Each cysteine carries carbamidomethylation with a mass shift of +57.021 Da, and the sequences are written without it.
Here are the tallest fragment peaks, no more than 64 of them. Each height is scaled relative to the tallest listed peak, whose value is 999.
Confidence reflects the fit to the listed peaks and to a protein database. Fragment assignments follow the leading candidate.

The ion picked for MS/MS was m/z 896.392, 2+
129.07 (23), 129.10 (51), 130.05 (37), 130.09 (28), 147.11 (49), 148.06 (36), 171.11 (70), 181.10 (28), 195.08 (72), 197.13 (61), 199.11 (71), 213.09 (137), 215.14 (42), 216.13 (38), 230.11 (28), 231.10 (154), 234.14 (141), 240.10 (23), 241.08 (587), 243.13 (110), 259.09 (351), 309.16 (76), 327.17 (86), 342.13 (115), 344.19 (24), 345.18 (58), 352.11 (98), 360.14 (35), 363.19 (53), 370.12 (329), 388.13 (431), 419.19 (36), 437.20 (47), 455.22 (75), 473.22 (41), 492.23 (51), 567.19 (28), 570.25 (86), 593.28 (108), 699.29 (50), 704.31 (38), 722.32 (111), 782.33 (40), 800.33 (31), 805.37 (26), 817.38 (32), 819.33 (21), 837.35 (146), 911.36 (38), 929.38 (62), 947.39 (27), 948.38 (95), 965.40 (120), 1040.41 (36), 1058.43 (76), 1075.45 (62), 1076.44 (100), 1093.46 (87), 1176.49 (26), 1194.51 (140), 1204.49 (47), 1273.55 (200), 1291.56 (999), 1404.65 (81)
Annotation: y1-H2O 129.10; y1-NH3 130.09; y1 147.11; int(PT-CO) 171.11; int(PT-H2O) 181.10; int(PT) 199.11; int(EL-CO) 215.14; y2-H2O 216.13; int(TQ) 230.11; a2 231.10; y2 234.14; b2-H2O 241.08; int(EL) 243.13; b2 259.09; int(PTQ-H2O) 309.16; int(PTQ) 327.17; y3-H2O 345.18; a3 360.14; y3 363.19; b3-H2O 370.12; b3 388.13; int(PTQQ) 455.22; y4 492.23; int(PTQQD) 570.25; y5 593.28; int(PTQQDE) 699.29; y6-H2O 704.31; y6 722.32; y7 837.35; y8-H2O 947.39; y8-NH3 948.38; y8 965.40; y9-H2O 1075.45; y9-NH3 1076.44; y9 1093.46; y10-H2O 1176.49; y10 1194.51; y11-H2O 1273.55; y11 1291.56; y12 1404.65
Top candidate: EEELPTQQDETEESK
Conf.: 99%
Calculated monoisotopic mass: 1790.7694 Da | Matched intensity: 82% | Cleavages seen: 13 of 14 | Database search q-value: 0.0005 | Order not shown by the fragments: none

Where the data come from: Species listed for the study: Spodoptera frugiperda and Trichoplusia ni. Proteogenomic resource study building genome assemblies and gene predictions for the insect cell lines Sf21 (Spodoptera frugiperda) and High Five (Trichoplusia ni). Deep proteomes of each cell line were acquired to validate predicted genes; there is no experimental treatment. Sample details: strain: Sf21; material: cells; extract: tryptic peptides, high pH reversed-phase prefractionated; method: MaxQuant Andromeda peak list, HCD FTMS. Digestion enzyme: trypsin. Processing: isotope clusters collapsed and converted to charge 1; other peaks left as measured.